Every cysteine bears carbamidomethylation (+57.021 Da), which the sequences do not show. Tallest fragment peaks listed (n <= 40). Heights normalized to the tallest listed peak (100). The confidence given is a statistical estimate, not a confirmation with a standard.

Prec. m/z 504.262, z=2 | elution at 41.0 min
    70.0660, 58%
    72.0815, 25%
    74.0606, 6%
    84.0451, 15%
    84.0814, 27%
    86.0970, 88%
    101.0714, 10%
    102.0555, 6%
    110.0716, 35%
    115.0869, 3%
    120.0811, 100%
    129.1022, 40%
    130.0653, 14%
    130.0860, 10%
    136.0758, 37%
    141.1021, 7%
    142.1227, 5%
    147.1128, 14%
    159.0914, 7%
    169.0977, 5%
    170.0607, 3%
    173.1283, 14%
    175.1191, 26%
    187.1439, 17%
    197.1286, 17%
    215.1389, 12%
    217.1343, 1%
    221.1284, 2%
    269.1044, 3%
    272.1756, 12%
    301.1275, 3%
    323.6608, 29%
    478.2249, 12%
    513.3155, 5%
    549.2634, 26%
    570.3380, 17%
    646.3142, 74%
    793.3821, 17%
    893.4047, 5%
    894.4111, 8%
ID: LTFPASSER [0.99]
Modifications: none | Molecular formula: C44H70N12O15 | Intensity explained: 63% | Cleavages seen: 5 of 8 | Order not fixed by the main ion series: L1-T2, S6-E8
Explained peaks: P immonium at 70.0660, T immonium at 74.0606, E-H2O immonium at 84.0451, L/I immonium at 86.0970, E immonium at 102.0555, F immonium at 120.0811, int(PA-CO) at 141.1021, int(PA) at 169.0977, y_1 at 175.1191, a_2 at 187.1439, b_2-H2O at 197.1286, b_2 at 215.1389, y_6++ at 323.6608, y_4 at 478.2249, y_5 at 549.2634, y_6 at 646.3142, y_7 at 793.3821

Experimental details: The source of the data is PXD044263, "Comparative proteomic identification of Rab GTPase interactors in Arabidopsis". Taxon: Arabidopsis thaliana. Experimental condition: strain: Col-0; material: roots; treatment: naphthyl acetic acid; dose: 5 µM; time: 3 days after treatment (17 days growth); medium: 0.3x Murashige and Skoog, 1% sucrose, liquid; extract: anti-GFP co-immunoprecipitation of crosslinked microsomes. Protease used: trypsin. The spectra were recorded on Q Exactive.